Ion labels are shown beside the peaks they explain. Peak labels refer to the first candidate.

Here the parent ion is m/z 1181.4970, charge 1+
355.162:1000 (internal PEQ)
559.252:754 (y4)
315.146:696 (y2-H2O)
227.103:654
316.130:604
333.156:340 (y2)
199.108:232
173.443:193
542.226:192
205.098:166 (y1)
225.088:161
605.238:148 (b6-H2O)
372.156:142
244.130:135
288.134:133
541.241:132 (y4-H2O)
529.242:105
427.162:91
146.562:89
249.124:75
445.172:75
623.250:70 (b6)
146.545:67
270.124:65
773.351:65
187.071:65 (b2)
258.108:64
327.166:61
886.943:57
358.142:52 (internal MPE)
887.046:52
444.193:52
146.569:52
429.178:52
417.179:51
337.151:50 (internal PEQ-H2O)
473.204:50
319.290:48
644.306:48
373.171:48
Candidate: GEFTGMPEQW
Certainty: 90%
Close rivals: nothing close
Chemical formula: C53H72N12O17S
Calculated mass: 1180.4859 Da
Error: +3.2 ppm
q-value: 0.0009
Residues whose order the peaks leave open: G1-E2, F3-M6, P7-E8

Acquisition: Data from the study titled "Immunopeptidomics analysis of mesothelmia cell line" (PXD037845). Sample species: Homo sapiens. Digestion enzyme: none used. The data come from Orbitrap Fusion.